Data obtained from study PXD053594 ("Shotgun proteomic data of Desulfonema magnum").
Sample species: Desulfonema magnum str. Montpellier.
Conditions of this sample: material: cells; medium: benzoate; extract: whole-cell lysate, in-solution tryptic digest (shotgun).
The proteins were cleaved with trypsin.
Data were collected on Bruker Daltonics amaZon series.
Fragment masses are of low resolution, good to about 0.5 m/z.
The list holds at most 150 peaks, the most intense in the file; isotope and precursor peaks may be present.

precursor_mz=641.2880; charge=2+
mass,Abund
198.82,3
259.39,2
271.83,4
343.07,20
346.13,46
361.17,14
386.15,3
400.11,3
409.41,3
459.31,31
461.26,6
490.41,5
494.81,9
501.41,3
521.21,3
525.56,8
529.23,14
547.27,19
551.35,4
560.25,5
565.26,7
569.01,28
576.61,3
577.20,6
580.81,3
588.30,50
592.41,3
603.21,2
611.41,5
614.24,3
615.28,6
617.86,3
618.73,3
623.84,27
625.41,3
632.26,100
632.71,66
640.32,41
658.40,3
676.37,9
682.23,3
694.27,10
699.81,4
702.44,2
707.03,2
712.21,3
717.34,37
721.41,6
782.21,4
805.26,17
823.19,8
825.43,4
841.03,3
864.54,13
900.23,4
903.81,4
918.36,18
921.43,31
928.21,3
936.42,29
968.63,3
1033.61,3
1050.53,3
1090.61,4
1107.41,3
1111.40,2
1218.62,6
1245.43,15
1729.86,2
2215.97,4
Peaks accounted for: 346.13 y3 +GNR | 459.31 y4 +I | 588.30 y5 +E | 717.34 y6 +E | 864.54 y7 +F | 921.43 y8 +G | 461.26 y8^2 | 1050.53 y9 +E | 525.56 y9^2 | 361.17 b4 | 565.26 b6 +GF | 694.27 b7 +E | 823.19 b8 +E | 936.42 b9 +I | 1107.41 b11 +GN | 1033.61 y9-17 | 560.25 y10-18^2 | 343.07 b4-18 | 400.11 b5-18 | 547.27 b6-18 | 676.37 b7-18 | 805.26 b8-18 | 918.36 b9-18 | 632.26 prec-18^2
Peptide call: SGSEGFEEIGNR - high, 99%
Mods: none
Precursor error: -1.5 ppm
Explained intensity: 59%
Backbone bonds with an ion: 8 of 11
Source protein: HTH domain-containing protein, Cro/C1-type (dnm_037060, A0A975GNE3)
Position in protein: 25-36
Organism: Desulfonema magnum
Order not shown by the fragments: S1-S3, G10-N11